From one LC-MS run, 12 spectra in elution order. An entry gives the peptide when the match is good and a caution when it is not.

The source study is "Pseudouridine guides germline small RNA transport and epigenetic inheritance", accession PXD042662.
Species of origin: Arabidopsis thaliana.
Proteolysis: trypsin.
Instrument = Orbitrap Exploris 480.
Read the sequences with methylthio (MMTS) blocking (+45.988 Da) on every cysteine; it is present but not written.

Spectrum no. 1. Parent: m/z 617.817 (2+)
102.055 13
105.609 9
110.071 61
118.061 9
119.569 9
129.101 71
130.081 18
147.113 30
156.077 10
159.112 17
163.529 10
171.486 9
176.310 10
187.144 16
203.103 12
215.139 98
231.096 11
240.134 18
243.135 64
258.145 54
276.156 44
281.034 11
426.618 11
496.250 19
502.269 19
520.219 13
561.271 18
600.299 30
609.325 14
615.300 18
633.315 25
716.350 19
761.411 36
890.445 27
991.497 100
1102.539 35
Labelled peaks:
147.113: y1+ +K
276.156: y2+ +E
520.219: y4+ +ED
633.315: y5+ +L
761.411: y6+ +K
890.445: y7+ +E
991.497: y8+ +T
496.250: y8++
243.135: b2+ +LE
129.101: y1-H2O+
258.145: y2-H2O+
615.300: y5-H2O+
1102.539: y9-H2O+
215.139: a2+
102.055: immonium E
Best match: LETEKLEDEK picked at isotope +1 (99%)
Modified residues: none | Formula: C52H88N12O22

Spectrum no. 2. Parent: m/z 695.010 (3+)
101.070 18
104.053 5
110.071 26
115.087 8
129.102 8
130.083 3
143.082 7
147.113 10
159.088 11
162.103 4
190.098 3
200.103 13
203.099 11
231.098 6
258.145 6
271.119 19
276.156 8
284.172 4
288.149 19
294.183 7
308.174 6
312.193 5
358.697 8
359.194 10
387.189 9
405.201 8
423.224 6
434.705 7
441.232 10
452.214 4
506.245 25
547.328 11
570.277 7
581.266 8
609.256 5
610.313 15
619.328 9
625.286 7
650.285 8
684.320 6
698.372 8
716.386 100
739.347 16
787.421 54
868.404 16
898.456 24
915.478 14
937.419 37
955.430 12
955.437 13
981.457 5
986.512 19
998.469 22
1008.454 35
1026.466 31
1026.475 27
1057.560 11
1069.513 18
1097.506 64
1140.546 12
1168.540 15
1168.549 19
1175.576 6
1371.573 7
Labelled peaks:
147.113: y1+ +K
276.156: y2+ +E
405.201: y3+ +E
203.099: y3++
506.245: y4+ +T
619.328: y5+ +L
716.386: y6+ +P
358.697: y6++
787.421: y7+ +A
915.478: y8+ +Q
986.512: y9+ +A
1057.560: y10+ +A
898.456: y17++
288.149: b2+ +MR
610.313: b5+ +PPQ
739.347: b6+ +E
868.404: b7+ +E
434.705: b7++
955.430: b8+ +S
1026.466: b9+ +A
1097.506: b10+ +A
1168.540: b11+ +A
684.320: b13++ +QA
129.102: y1-H2O+
258.145: y2-H2O+
387.189: y3-H2O+
698.372: y6-H2O+
271.119: b2-NH3+
937.419: b8-H2O+
1008.454: b9-H2O+
998.469: a9+
1069.513: a10+
1140.546: a11+
115.087: int AA-CO
143.082: int AA
200.103: int AQ
231.098: int TE
294.183: int PLT-H2O
312.193: int PLT
441.232: int PLTE
452.214: int PPQE
570.277: int PLTEE
101.070: immonium Q
104.053: immonium M
Best match: MRPPQEESAAAQAPLTEEK (99%)
Modified residues: none | Formula: C87H143N25O32S

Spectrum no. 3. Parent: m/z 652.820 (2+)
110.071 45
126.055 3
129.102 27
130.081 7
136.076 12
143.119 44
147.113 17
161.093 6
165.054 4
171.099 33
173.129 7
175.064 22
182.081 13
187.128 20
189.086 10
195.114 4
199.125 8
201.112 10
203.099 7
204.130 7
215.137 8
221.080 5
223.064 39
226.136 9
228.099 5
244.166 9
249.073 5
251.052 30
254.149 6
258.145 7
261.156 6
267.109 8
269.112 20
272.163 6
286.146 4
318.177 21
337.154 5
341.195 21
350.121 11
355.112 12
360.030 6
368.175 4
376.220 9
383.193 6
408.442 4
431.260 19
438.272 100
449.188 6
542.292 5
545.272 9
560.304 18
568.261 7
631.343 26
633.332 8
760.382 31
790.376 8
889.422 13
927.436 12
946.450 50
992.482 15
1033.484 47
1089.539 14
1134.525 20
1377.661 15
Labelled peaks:
147.113: y1+ +K
204.130: y2+ +G
261.156: y3+ +G
318.177: y4+ +G
431.260: y5+ +L
560.304: y6+ +E
631.343: y7+ +A
760.382: y8+ +E
889.422: y9+ +E
946.450: y10+ +G
1033.484: y11+ +S
1134.525: y12+ +T
272.163: b3+ +GLT
129.102: y1-H2O+
542.292: y6-H2O+
254.149: b3-H2O+
143.119: a2+
244.166: a3+
Best match: GLTSGEEAELGGGK (99%)
Modified residues: none | Formula: C53H89N15O23

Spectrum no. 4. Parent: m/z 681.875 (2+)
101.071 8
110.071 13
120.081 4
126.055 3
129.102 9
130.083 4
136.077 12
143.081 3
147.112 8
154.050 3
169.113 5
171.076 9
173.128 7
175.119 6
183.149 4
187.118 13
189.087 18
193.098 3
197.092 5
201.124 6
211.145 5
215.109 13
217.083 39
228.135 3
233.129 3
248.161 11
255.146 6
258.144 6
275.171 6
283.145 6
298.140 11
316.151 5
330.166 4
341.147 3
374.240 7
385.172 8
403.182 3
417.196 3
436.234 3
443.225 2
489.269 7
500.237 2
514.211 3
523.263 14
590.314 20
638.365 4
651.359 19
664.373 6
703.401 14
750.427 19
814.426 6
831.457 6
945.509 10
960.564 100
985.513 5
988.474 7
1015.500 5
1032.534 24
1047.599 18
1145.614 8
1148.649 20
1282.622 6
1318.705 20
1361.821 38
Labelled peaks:
175.119: y1+ +R
436.234: y3+ +FN
523.263: y4+ +S
651.359: y5+ +K
750.427: y6+ +V
960.564: y8+ +PI
1047.599: y9+ +S
1148.649: y10+ +T
316.151: b3+ +[Delta:H(2)C(2)]-TST
403.182: b4+ +S
500.237: b5+ +P
197.092: b2-H2O+
298.140: b3-H2O+
385.172: b4-H2O+
120.081: immonium F
Best match: [Delta:H(2)C(2)]-TSTSPIVKSFNR (85%)
Modified residues: an acetaldehyde adduct on the N-terminus

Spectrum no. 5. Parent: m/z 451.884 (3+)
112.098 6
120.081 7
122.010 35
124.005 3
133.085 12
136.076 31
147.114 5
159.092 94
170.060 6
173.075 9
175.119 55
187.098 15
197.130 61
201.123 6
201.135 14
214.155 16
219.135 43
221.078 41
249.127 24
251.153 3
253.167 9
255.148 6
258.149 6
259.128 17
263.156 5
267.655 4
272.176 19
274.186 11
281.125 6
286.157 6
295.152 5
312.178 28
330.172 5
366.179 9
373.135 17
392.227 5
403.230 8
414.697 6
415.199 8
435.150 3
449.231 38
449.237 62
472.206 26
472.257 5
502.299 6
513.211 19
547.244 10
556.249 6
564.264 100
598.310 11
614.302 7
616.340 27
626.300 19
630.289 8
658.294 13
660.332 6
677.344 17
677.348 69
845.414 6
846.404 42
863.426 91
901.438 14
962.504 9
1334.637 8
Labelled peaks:
175.119: y1+ +R
312.178: y2+ +H
449.237: y3+ +H
564.264: y4+ +D
677.348: y5+ +I
863.426: y6+ +W
962.504: y7+ +V
556.249: y8++ +C
295.152: y2-NH3+
330.172: y5-H2O++
845.414: y6-H2O+
846.404: y6-NH3+
373.135: b3-H2O+
472.206: b4-H2O+
214.155: a2+
286.157: int VW
366.179: int IDH
415.199: int WID
435.150: int CVW
159.092: immonium W
Best match: QLCVWIDHHR picked at isotope +1 (99%)
Modified residues: only the fixed ones | Formula: C59H89N19O14S2

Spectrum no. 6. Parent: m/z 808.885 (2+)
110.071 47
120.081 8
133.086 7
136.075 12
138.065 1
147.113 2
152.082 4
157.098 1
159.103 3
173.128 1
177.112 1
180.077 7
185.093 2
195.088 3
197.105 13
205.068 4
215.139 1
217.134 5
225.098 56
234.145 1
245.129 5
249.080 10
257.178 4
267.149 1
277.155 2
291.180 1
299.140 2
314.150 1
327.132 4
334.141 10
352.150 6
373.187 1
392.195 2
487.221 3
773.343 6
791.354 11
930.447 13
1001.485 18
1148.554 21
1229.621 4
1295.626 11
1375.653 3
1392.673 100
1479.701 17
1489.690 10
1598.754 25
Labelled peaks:
930.447: y7+
1001.485: y8+ +A
1148.554: y9+ +F
1295.626: y10+ +F
1392.673: y11+ +P
1479.701: y12+ +S
225.098: b2+ +HS
1375.653: y11-NH3+
197.105: a2+
157.098: int SP-CO
185.093: int SP
217.134: int PF-CO
245.129: int PF
373.187: int PQF
392.195: int PFF
110.071: immonium H
120.081: immonium F
136.075: immonium Y
Best match: HSPFFAGYRPQFY (99%)
Modified residues: none | Formula: C80H101N19O18

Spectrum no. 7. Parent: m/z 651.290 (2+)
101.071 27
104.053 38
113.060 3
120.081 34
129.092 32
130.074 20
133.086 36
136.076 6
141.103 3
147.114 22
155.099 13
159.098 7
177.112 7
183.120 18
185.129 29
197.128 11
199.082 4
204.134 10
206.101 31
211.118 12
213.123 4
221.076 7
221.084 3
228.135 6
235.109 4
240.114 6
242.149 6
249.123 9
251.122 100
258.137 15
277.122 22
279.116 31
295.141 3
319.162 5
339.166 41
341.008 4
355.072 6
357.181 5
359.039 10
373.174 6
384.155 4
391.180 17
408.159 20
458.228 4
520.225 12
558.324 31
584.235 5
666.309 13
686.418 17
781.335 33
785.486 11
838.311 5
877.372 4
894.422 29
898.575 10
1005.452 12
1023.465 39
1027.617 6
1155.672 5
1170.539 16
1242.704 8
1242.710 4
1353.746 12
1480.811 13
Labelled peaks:
147.114: y1+ +K
391.180: y3+ +N[Deamidated]E
520.225: y4+ +E
781.335: y6+ +NF
894.422: y7+ +I
1023.465: y8+ +E
1170.539: y9+ +F
279.116: b2+ +MF
408.159: b3+ +E
373.174: y3-H2O+
1005.452: y8-H2O+
251.122: a2+
228.135: int IN
104.053: immonium M
120.081: immonium F
Best match: MFEINFEN[Deamidated]EK (50%); or MFEIN[Deamidated]FENEK (45%)
The peaks do not settle the modification site.

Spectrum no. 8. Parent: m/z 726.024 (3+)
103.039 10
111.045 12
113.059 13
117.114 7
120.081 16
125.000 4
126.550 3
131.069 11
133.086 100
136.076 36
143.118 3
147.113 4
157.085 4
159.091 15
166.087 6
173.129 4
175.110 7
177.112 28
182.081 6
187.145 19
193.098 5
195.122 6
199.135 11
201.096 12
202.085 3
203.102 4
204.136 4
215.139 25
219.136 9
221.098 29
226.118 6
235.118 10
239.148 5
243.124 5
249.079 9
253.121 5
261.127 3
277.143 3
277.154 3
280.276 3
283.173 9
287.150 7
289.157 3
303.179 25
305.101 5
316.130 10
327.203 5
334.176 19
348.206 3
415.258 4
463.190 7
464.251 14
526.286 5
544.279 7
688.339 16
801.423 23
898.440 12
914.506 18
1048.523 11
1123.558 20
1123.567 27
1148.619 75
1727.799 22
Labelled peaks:
303.179: y2+ +QR
688.339: y6+
801.423: y7+ +I
914.506: y8+ +L
526.286: y9++ +H
1148.619: y10+ +P
334.176: b3+ +YGL
193.098: a2+
327.203: int IVN
348.206: int LPH
136.076: immonium Y
Best match: YGLLCGSDGLPHLIVNGDQR picked at isotope +3 (90%)
Modified residues: only the fixed ones | Formula: C93H149N27O29S2

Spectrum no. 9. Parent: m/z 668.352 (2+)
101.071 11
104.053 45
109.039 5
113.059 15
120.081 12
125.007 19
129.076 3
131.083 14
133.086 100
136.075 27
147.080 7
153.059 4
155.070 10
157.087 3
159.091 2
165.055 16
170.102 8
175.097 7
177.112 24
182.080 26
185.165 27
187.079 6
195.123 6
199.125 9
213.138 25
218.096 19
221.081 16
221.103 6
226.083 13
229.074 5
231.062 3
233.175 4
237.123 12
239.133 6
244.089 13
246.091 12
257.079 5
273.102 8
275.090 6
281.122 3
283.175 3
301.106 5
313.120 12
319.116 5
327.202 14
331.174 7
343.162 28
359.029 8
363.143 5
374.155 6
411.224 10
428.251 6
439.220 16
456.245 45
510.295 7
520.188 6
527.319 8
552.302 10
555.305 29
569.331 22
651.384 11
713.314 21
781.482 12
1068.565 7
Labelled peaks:
182.080: y1+ +Y
313.120: y2+ +M
327.202: b3+ +VLN
456.245: b4+ +E
555.305: b5+ +V
781.482: b7+ +LL
439.220: b4-NH3+
185.165: a2+
428.251: a4+
527.319: a5+
343.162: int NEV
101.071: immonium Q
104.053: immonium M
136.075: immonium Y
Best match: VLNEVLLQNMY (99%)
Modified residues: none | Formula: C60H98N14O18S

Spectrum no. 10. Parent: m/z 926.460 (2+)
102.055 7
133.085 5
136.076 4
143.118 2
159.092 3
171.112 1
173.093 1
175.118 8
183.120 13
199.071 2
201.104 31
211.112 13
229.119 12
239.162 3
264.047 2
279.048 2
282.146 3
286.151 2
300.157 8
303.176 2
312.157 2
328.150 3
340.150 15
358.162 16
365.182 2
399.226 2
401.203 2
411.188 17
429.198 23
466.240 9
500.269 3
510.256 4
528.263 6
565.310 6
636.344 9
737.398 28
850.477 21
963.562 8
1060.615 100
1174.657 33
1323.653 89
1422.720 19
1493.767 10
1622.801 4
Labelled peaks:
175.118: y1+ +R
303.176: y2+ +Q
466.240: y3+ +Y
565.310: y4+ +V
636.344: y5+ +A
737.398: y6+ +T
850.477: y7+ +I
963.562: y8+ +I
1060.615: y9+ +P
1174.657: y10+ +N
1323.653: y11+ +C
1422.720: y12+ +V
1493.767: y13+ +A
1622.801: y14+ +E
229.119: b2+ +EV
358.162: b3+ +E
429.198: b4+ +A
528.263: b5+ +V
286.151: y2-NH3+
340.150: b3-H2O+
411.188: b4-H2O+
510.256: b5-H2O+
102.055: a1+
401.203: a4+
500.269: a5+
143.118: int AV-CO
171.112: int AV
173.093: int TA
264.047: int CN
282.146: int VEA-H2O
300.157: int VEA
399.226: int VEAV
136.076: immonium Y
Best match: EVEAVCNPIITAVYQR picked at isotope +1 (99%)
Modified residues: only the fixed ones | Formula: C80H131N21O25S2

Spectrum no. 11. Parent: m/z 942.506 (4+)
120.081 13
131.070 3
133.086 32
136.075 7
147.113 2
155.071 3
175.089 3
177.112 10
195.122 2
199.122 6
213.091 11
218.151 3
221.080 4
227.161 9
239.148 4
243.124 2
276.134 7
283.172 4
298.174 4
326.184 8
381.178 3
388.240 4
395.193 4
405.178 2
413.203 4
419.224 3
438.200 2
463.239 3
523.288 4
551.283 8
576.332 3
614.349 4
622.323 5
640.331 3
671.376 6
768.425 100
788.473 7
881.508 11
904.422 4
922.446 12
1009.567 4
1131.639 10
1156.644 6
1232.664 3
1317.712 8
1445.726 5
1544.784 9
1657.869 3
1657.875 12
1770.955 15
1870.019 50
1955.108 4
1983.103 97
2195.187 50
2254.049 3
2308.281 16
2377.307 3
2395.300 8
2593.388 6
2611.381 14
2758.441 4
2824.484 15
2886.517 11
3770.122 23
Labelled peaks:
147.113: y1+ +K
218.151: y2+ +A
614.349: y6+
671.376: y7+ +G
768.425: y8+ +P
881.508: y9+ +I
1009.567: y10+ +Q
1156.644: y11+ +F
788.473: b7+
1770.955: b16+
1870.019: b17+ +V
1983.103: b18+ +L
2195.187: b20+ +PD
2308.281: b21+ +I
2395.300: b22+ +S
2611.381: b24+ +SE
2758.441: b25+ +F
2886.517: b26+ +Q
2377.307: b22-H2O+
1232.664: b23-H2O++
2593.388: b24-H2O+
1955.108: a18+
276.134: int FQ
381.178: int PGPE
405.178: int EFQ
413.203: int PDIS
438.200: int PGPEG
551.283: int PGPEGI
120.081: immonium F
136.075: immonium Y
Best match: LLVPDHIPRPPYVESGVLPDISSEFQIPGPEGIAK (90%)
Modified residues: none | Formula: C174H272N42O51

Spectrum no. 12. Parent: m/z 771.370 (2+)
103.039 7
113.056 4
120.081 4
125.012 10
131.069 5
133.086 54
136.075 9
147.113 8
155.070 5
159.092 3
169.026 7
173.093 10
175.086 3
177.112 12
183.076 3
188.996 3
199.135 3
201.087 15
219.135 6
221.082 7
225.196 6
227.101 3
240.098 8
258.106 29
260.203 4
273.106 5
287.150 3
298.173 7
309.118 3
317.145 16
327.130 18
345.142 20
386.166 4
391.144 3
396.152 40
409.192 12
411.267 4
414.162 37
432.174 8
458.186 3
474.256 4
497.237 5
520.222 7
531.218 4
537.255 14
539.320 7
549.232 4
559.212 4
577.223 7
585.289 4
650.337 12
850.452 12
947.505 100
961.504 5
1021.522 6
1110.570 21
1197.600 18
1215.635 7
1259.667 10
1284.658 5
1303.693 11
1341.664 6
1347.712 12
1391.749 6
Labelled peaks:
147.113: y1+ +K
409.192: y3+ +CL
537.255: y4+ +Q
650.337: y5+ +L
850.452: y7+ +SL
947.505: y8+ +P
474.256: y8++
1110.570: y9+ +Y
1197.600: y10+ +S
1341.664: y12+ +GS
201.087: b2+ +[Delta:H(2)C(2)]-SS
258.106: b3+ +G
345.142: b4+ +S
432.174: b5+ +S
520.222: y4-NH3+
183.076: b2-H2O+
240.098: b3-H2O+
327.130: b4-H2O+
414.162: b5-H2O+
577.223: b6-H2O+
173.093: a2+
317.145: a4+
391.144: int LQC
539.320: int PSLLQ
136.075: immonium Y
Best match: [Delta:H(2)C(2)]-SSGSSYPSLLQCLK (85%)
Modified residues: an acetaldehyde adduct on the N-terminus | Protein match: Trypsin (P00761) | Organism: Sus scrofa